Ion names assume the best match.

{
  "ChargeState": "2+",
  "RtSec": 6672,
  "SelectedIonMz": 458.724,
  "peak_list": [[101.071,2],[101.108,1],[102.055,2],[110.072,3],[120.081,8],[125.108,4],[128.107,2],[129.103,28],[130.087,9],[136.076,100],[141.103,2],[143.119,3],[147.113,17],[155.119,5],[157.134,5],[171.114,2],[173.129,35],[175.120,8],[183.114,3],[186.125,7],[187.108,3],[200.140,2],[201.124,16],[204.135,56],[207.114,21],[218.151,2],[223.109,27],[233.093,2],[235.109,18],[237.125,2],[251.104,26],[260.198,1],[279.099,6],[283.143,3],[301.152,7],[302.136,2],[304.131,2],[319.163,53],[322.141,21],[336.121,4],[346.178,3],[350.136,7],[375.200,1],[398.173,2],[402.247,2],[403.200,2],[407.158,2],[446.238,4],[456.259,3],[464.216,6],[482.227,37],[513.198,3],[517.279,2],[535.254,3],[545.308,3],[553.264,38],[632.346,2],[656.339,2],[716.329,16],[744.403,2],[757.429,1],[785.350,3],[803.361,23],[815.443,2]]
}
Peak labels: 147.113 y1+ | 204.135 y2+ | 319.163 y3+ | 482.227 y4+ | 553.264 y5+ | 716.329 y6+ | 803.361 y7+ | 201.124 b2+ | 129.103 y1-H2O+ | 130.087 y1-NH3+ | 186.125 y2-H2O+ | 187.108 y2-NH3+ | 301.152 y3-H2O+ | 302.136 y3-NH3+ | 464.216 y4-H2O+ | 535.254 y5-H2O+ | 785.350 y7-H2O+ | 183.114 b2-H2O+ | 346.178 b3-H2O+ | 173.129 a2+ | 207.114 YA-CO internal | 223.109 SY-CO internal | 233.093 SY-H2O internal | 235.109 YA internal | 251.104 SY internal | 279.099 YD internal | 304.131 SYA-H2O internal | 322.141 SYA internal | 336.121 YDG internal | 350.136 AYD internal | 398.173 YAY internal | 407.158 AYDG internal | 513.198 YAYD internal | 101.108 K immonium | 136.076 Y immonium
Likeliest peptide: LSYAYDGK, 0.99
Mods: none
Elemental formula: C42H61N9O14
Intensity explained: 88%
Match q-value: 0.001
Measured neutral mass: 915.433 Da
Likely co-fragmented peptide: KSTPFAAQVAAER, charge 3, m/z 459.25; its peaks: 175.120 y1+ | 375.200 y3+ | 446.238 y4+ | 545.308 y5+ | 632.346 b6+ | 744.403 y7+ | 815.443 y8+

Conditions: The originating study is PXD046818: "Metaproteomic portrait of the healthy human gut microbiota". The sample: organism: human gut metagenome; material: feces; clinical group: healthy. Enzyme: trypsin. Spectra were recorded on orbitrap using HCD fragmentation.